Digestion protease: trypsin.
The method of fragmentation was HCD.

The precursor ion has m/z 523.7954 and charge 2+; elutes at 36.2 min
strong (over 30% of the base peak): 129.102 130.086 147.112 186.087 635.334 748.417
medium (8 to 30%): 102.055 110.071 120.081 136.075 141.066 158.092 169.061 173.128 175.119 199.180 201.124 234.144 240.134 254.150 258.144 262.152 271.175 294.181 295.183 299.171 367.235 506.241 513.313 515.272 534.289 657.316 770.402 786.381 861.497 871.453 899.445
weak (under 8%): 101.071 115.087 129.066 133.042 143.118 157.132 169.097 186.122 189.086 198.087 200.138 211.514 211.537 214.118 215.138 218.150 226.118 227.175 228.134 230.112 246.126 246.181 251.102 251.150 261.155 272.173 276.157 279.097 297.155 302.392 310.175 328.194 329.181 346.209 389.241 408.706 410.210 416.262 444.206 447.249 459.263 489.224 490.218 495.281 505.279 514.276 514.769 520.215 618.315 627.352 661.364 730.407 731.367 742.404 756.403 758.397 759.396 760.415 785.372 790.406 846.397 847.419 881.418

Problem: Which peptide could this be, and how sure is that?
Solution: ANIITSTQAK
Probability: 99%

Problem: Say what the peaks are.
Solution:
* 101.07 = imm(Q)
* 129.10 = y1-H2O
* 130.09 = y1-NH3
* 147.11 = y1
* 158.09 = a2
* 169.06 = b2-NH3
* 186.09 = b2
* 189.09 = internal-TS
* 199.18 = internal-II-CO
* 200.14 = y2-H2O
* 201.12 = y2-NH3
* 215.14 = internal-IT
* 218.15 = y2
* 227.18 = internal-II
* 228.13 = internal-NI
* 230.11 = internal-TQ
* 271.18 = a3
* 299.17 = b3
* 328.19 = y3-H2O
* 329.18 = y3-NH3
* 346.21 = y3
* 534.29 = y5
* 635.33 = y6
* 730.41 = y7-H2O
* 748.42 = y7
* 861.50 = y8

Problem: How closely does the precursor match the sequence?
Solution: That is an error of -0.5 ppm, since the calculated m/z is 523.7957.

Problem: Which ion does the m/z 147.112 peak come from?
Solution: Ion: y1. m/z: 147.112. Corresponds to the last residue (K), charge 1+.

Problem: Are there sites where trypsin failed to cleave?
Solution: None.